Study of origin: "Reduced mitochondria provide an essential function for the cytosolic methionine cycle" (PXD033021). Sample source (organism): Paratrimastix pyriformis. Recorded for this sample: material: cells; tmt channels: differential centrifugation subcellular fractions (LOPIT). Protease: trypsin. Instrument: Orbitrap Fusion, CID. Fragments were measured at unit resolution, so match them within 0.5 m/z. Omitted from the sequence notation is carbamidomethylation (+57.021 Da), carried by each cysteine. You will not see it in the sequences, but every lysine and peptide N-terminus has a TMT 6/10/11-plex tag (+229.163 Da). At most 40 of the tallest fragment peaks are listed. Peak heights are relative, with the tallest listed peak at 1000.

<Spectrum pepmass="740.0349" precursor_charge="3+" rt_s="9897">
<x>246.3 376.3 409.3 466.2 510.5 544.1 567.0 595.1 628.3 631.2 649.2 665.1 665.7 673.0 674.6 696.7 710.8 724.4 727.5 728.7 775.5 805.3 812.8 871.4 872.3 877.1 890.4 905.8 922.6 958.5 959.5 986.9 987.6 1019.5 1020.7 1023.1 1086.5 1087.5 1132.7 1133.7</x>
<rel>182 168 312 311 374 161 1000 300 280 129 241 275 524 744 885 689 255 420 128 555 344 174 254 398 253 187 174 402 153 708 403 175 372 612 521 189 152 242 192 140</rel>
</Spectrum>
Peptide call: ALDVFDELQSFEEGYAR (0.99)
Modifications: only the fixed ones
Monoisotopic mass: 2217.0793 Da
Bonds covered: 12 of 16
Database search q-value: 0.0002
Protein: Conserved oligomeric Golgi complex subunit 3 (PAPYR_8106, A0ABQ8UBG5)
Protein's organism: Paratrimastix pyriformis
Labelled peaks: {"246.3": "y2+", "409.3": "y3+", "466.2": "y4+", "544.1": "y9++", "567.0": "b8++", "628.3": "b4+", "631.2": "b9++", "665.1": "y11++", "674.6": "b10++", "724.4": "y6+", "775.5": "b5+", "812.8": "b12++", "871.4": "y7+", "872.3": "y7+ iso1", "877.1": "b13++", "890.4": "b6+", "905.8": "b14++", "958.5": "y8+", "986.9": "b15++", "1019.5": "b7+", "1086.5": "y9+", "1132.7": "b8+", "1133.7": "b8+ iso1"}